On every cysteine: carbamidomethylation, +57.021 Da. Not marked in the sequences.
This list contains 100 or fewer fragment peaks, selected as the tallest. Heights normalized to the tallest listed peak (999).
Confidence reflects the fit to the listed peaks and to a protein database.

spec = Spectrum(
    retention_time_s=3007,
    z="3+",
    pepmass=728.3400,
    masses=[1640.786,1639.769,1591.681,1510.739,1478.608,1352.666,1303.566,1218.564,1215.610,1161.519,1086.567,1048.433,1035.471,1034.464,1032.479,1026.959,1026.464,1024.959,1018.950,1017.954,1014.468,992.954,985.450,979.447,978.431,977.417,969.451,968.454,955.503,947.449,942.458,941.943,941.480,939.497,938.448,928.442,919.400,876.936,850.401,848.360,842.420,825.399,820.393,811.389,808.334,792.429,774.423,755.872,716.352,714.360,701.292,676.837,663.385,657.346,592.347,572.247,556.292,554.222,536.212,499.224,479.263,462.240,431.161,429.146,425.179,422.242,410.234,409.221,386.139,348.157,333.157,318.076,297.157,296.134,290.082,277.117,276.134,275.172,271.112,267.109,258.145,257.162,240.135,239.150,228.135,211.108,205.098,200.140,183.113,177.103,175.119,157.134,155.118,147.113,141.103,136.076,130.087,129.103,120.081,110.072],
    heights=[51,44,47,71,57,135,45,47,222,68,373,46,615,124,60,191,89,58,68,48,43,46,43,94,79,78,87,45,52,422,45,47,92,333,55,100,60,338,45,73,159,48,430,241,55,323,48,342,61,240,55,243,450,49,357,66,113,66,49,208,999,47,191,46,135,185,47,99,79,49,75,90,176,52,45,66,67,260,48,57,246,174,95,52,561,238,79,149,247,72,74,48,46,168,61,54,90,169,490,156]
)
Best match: [Carbamyl]-INCLEGTHEFFEAIGFQK
How sure: 90%
Calculated mass: 2182.0153 Da
Cleavages seen: 14 of 17
Organism: Homo sapiens
Observed mass: 2181.998 Da
Labelled peaks: 147.113 y1 | 275.172 y2 | 422.242 y3 | 479.263 y4 | 240.135 y4²⁺ | 592.347 y5 | 663.385 y6 | 792.429 y7 | 939.497 y8 | 1086.567 y9 | 1215.610 y10 | 1352.666 y11 | 676.837 y11²⁺ | 1510.739 y13 | 755.872 y13²⁺ | 1639.769 y14 | 820.393 y14²⁺ | 876.936 y15²⁺ | 1591.681 b13 | 130.087 y1-NH3 | 257.162 y2-H2O | 258.145 y2-NH3 | 462.240 y4-NH3 | 774.423 y7-H2O | 811.389 y14-H2O²⁺ | 129.103 a1 | 177.103 int GF-CO | 205.098 int GF | 267.109 int HE | 276.134 int FQ | 277.117 int EF | 296.134 int GTH | 333.157 int GFQ | 348.157 int FEA | 425.179 int EGTH | 110.072 imm(H) | 120.081 imm(F) | 1640.786 y14 iso1

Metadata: Organism of origin: Homo sapiens. The digestion used trypsin. Fragmented by HCD.